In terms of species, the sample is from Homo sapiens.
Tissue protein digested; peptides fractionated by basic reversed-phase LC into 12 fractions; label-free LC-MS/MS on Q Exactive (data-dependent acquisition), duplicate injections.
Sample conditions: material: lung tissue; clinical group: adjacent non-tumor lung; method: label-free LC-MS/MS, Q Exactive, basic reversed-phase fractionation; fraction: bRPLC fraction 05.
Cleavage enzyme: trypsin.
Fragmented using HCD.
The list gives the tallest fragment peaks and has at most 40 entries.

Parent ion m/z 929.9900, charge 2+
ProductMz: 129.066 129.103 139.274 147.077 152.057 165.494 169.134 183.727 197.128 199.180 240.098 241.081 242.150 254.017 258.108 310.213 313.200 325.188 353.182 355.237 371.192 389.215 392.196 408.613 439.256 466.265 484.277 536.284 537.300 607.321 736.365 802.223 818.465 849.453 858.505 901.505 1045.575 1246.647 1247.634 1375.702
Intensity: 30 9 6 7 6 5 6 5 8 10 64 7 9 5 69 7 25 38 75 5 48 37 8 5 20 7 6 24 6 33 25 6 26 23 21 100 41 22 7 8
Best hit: EQLLQSNPVLEAFGNAK via the M+1 peak
Assignment confidence: 0.90
Formula: C82H132N22O27 | Observed mass: 1857.965 Da (M+1 peak)
Annotation:
129.103 → y1-H2O
169.134 → int(PV-CO)
197.128 → int(PV)
240.098 → b2-H2O
241.081 → b2-NH3
242.150 → int(QL)
258.108 → b2
310.213 → int(PVL)
353.182 → b3-H2O
355.237 → int(QLL)
371.192 → b3
389.215 → y4
439.256 → int(PVLE)
466.265 → b4-H2O
484.277 → b4
536.284 → y5
607.321 → y6
736.365 → y7
849.453 → y8
1045.575 → y10
1246.647 → y12